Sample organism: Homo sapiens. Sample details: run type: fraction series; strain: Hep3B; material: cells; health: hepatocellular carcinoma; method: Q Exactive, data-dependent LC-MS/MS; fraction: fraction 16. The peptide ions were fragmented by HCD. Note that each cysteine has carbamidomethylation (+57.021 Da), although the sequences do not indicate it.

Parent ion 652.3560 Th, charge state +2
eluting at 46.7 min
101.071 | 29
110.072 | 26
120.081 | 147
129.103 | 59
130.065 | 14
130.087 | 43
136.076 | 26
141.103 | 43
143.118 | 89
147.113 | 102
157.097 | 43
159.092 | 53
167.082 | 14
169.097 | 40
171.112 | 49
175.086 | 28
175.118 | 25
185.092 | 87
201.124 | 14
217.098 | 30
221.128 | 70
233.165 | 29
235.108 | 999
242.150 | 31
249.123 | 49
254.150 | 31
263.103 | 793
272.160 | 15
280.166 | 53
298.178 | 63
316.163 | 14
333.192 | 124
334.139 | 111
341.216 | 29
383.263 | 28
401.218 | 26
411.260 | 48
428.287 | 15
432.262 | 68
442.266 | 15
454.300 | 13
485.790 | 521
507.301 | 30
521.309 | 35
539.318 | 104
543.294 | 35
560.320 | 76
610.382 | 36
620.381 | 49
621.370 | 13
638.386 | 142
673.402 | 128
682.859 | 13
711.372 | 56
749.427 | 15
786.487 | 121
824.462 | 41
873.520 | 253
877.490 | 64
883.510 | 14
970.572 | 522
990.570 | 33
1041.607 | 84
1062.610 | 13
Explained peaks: 147.113 y1 +K | 333.192 y2 +W | 432.262 y3 +V | 560.320 y4 +Q | 673.402 y5 +L | 786.487 y6 +L | 873.520 y7 +S | 970.572 y8 +P | 485.790 y8++ | 1041.607 y9 +A | 521.309 y9++ | 263.103 b2 +DF | 334.139 b3 +A | 129.103 y1-H2O | 130.087 y1-NH3 | 316.163 y2-NH3 | 543.294 y4-NH3 | 235.108 a2 | 141.103 internal-AP-CO | 157.097 internal-PS-CO | 167.082 internal-PS-H2O | 169.097 internal-AP | 185.092 internal-PS | 201.124 internal-SL | 242.150 internal-LQ | 280.166 internal-PSL-H2O | 298.178 internal-PSL | 341.216 internal-LQV | 411.260 internal-PSLL | 442.266 internal-SLLQ | 454.300 internal-LLQV | 539.318 internal-PSLLQ | 638.386 internal-PSLLQV | 101.071 immonium Q | 120.081 immonium F | 159.092 immonium W
Potential peptides:
1. DFAPSLLQVWK, 99%
Chemical formula: C63H94N14O16 | Calculated monoisotopic mass: 1302.6972 Da | Share of listed intensity explained: 84% | Bonds covered: 9 of 10 | Source protein: Regulator of nonsense transcripts 2 (UPF2, Q9HAU5) | Species: Homo sapiens | Order not shown by the fragments: D1-F2